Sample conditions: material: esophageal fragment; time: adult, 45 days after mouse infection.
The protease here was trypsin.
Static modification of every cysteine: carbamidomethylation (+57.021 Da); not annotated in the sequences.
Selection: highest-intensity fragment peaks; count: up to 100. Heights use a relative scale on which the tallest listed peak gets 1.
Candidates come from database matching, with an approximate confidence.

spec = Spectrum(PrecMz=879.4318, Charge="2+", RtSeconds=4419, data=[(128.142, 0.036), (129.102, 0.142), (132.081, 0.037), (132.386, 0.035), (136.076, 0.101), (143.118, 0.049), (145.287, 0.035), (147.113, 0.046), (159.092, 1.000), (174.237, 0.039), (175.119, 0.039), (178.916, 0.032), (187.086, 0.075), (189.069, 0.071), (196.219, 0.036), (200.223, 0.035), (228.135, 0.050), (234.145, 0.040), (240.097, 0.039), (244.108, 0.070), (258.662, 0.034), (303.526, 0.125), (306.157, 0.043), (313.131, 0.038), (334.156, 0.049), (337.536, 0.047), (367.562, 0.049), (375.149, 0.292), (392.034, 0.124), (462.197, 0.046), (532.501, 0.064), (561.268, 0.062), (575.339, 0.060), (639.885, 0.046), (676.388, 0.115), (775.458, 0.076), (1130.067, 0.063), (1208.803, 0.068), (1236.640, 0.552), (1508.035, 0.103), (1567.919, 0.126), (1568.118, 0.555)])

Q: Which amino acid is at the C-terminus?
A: K, that is, lysine.

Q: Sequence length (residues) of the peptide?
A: The peptide has 15 residues.

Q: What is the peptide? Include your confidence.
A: MGWFPSNYVTLDLSK (firm, 99%)

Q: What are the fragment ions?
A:
m/z 129.102: y(1)-H2O
m/z 136.076: Y immonium
m/z 147.113: y(1)
m/z 159.092: W immonium
m/z 189.069: b(2)
m/z 234.145: y(2)
m/z 244.108: int. GW
m/z 306.157: int. WF-CO
m/z 334.156: int. WF
m/z 375.149: b(3)
m/z 462.197: int. PSNY
m/z 561.268: int. PSNYV
m/z 575.339: y(5)
m/z 676.388: y(6)
m/z 775.458: y(7)
m/z 1236.640: y(11)